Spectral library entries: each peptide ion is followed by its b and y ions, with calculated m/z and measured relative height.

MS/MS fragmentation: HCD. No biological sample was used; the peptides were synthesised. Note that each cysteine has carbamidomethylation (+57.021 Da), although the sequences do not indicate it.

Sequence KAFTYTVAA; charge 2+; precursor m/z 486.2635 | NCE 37
• m/z 161.092; relInt 1.00; label y2
• m/z 200.139; relInt 0.07; label b2
• m/z 260.160; relInt 0.02; label y3
• m/z 347.208; relInt 0.17; label b3
• m/z 356.687; relInt 0.02; label b6^2
• m/z 448.255; relInt 0.22; label b4
• m/z 611.319; relInt 0.27; label b5
• m/z 712.366; relInt 0.48; label b6
• m/z 811.435; relInt 0.21; label b7
• m/z 882.472; relInt 0.01; label b8

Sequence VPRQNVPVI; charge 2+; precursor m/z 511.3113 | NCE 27
• m/z 132.102; relInt 0.08; label y1
• m/z 197.128; relInt 0.32; label b2
• m/z 231.170; relInt 0.03; label y2
• m/z 298.169; relInt 0.09; label b5^2
• m/z 328.223; relInt 0.49; label y3
• m/z 347.703; relInt 0.30; label b6^2
• m/z 396.230; relInt 0.59; label b7^2
• m/z 427.292; relInt 0.01; label y4
• m/z 445.764; relInt 0.17; label b8^2
• m/z 461.777; relInt 0.02; label y8^2
• m/z 595.331; relInt 0.21; label b5
• m/z 694.399; relInt 1.00; label b6
• m/z 791.452; relInt 0.05; label b7
• m/z 825.494; relInt 0.01; label y7
• m/z 890.521; relInt 0.18; label b8
• m/z 922.547; relInt 0.03; label y8

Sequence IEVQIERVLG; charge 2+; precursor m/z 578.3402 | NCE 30
• m/z 189.123; relInt 0.13; label y2
• m/z 243.134; relInt 1.00; label b2
• m/z 342.202; relInt 0.21; label b3
• m/z 407.743; relInt 0.05; label y7^2
• m/z 434.748; relInt 0.36; label b7^2
• m/z 444.293; relInt 0.10; label y4
• m/z 457.277; relInt 0.13; label y8^2
• m/z 484.282; relInt 0.18; label b8^2
• m/z 573.336; relInt 0.31; label y5
• m/z 686.420; relInt 0.59; label y6
• m/z 814.478; relInt 0.59; label y7
• m/z 868.489; relInt 0.08; label b7
• m/z 913.547; relInt 0.62; label y8
• m/z 967.557; relInt 0.31; label b8
• m/z 1042.589; relInt 0.23; label y9

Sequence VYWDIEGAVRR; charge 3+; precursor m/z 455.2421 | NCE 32
• m/z 175.119; relInt 0.28; label y1
• m/z 263.139; relInt 0.04; label b2
• m/z 279.677; relInt 0.15; label y5^2
• m/z 344.198; relInt 0.04; label y6^2
• m/z 400.741; relInt 0.50; label y7^2
• m/z 458.254; relInt 0.34; label y8^2
• m/z 551.294; relInt 1.00; label y9^2
• m/z 558.347; relInt 0.08; label y5
• m/z 632.825; relInt 0.38; label y10^2
• m/z 687.390; relInt 0.06; label y6
• m/z 800.474; relInt 0.05; label y7
• m/z 915.501; relInt 0.06; label y8

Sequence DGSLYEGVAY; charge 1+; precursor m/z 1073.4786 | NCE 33
• m/z 173.056; relInt 0.08; label b2
• m/z 182.081; relInt 0.12; label y1
• m/z 253.118; relInt 0.36; label y2
• m/z 260.088; relInt 1.00; label b3
• m/z 373.172; relInt 0.62; label b4
• m/z 409.208; relInt 0.27; label y4
• m/z 536.235; relInt 0.38; label b5
• m/z 538.251; relInt 0.08; label y5
• m/z 665.278; relInt 0.14; label b6
• m/z 701.314; relInt 0.09; label y6
• m/z 722.299; relInt 0.36; label b7
• m/z 821.368; relInt 0.18; label b8

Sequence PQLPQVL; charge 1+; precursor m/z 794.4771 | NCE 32
• m/z 132.102; relInt 0.02; label y1
• m/z 226.119; relInt 1.00; label b2
• m/z 339.203; relInt 0.38; label b3
• m/z 359.229; relInt 0.03; label y3
• m/z 436.255; relInt 0.03; label b4
• m/z 456.282; relInt 0.58; label y4
• m/z 564.314; relInt 0.08; label b5
• m/z 569.366; relInt 0.12; label y5
• m/z 663.382; relInt 0.10; label b6

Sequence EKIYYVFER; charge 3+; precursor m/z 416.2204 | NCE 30
• m/z 175.119; relInt 0.28; label y1
• m/z 226.119; relInt 0.06; label y3^2
• m/z 258.145; relInt 0.06; label b2
• m/z 304.162; relInt 0.18; label y2
• m/z 371.229; relInt 0.04; label b3
• m/z 451.230; relInt 1.00; label y3
• m/z 534.292; relInt 0.07; label b4
• m/z 550.298; relInt 0.32; label y4
• m/z 697.356; relInt 0.09; label b5
• m/z 713.362; relInt 0.04; label y5

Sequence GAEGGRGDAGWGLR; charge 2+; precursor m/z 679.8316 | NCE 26
• m/z 129.066; relInt 0.03; label b2
• m/z 175.119; relInt 0.26; label y1
• m/z 345.224; relInt 0.04; label y3
• m/z 528.253; relInt 0.05; label b6
• m/z 536.234; relInt 0.04; label b12^2
• m/z 551.281; relInt 0.75; label y11^2
• m/z 588.325; relInt 0.04; label y5
• m/z 615.802; relInt 0.03; label y12^2
• m/z 651.321; relInt 0.03; label y13^2
• m/z 659.362; relInt 1.00; label y6
• m/z 700.301; relInt 0.95; label b8
• m/z 771.338; relInt 0.04; label b9
• m/z 831.411; relInt 0.19; label y8
• m/z 1014.439; relInt 0.12; label b11
• m/z 1071.460; relInt 0.09; label b12
• m/z 1184.544; relInt 0.18; label b13

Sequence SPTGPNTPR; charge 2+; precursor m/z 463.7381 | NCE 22
• m/z 175.119; relInt 0.02; label y1
• m/z 185.092; relInt 0.48; label b2
• m/z 272.172; relInt 0.16; label y2
• m/z 286.140; relInt 0.25; label b3
• m/z 292.661; relInt 0.31; label y5^2
• m/z 321.172; relInt 0.10; label y6^2
• m/z 343.161; relInt 0.26; label b4
• m/z 371.696; relInt 0.92; label y7^2
• m/z 373.219; relInt 0.05; label y3
• m/z 420.222; relInt 0.96; label y8^2
• m/z 487.262; relInt 0.04; label y4
• m/z 554.257; relInt 0.02; label b6
• m/z 584.315; relInt 0.72; label y5
• m/z 641.337; relInt 1.00; label y6
• m/z 655.305; relInt 0.07; label b7
• m/z 742.384; relInt 0.87; label y7

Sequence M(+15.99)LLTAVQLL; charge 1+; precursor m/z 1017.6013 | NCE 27
• m/z 245.186; relInt 0.01; label y2
• m/z 261.127; relInt 0.20; label b2
• m/z 373.245; relInt 0.11; label y3
• m/z 374.211; relInt 0.37; label b3
• m/z 472.313; relInt 0.06; label y4
• m/z 475.258; relInt 0.29; label b4
• m/z 543.350; relInt 0.05; label y5
• m/z 546.296; relInt 0.56; label b5
• m/z 644.398; relInt 0.14; label y6
• m/z 645.364; relInt 1.00; label b6
• m/z 757.482; relInt 0.07; label y7
• m/z 773.423; relInt 0.70; label b7
• m/z 886.507; relInt 0.76; label b8

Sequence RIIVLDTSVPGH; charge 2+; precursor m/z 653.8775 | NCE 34
• m/z 156.077; relInt 0.81; label y1
• m/z 213.098; relInt 0.24; label y2
• m/z 310.151; relInt 1.00; label y3
• m/z 383.277; relInt 0.02; label b3
• m/z 409.219; relInt 0.02; label y4
• m/z 482.345; relInt 0.03; label b4
• m/z 595.429; relInt 0.04; label b5
• m/z 597.299; relInt 0.01; label y6
• m/z 710.456; relInt 0.22; label b6
• m/z 811.504; relInt 0.02; label b7
• m/z 898.536; relInt 0.20; label b8
• m/z 997.604; relInt 0.29; label b9
• m/z 1151.678; relInt 0.09; label b11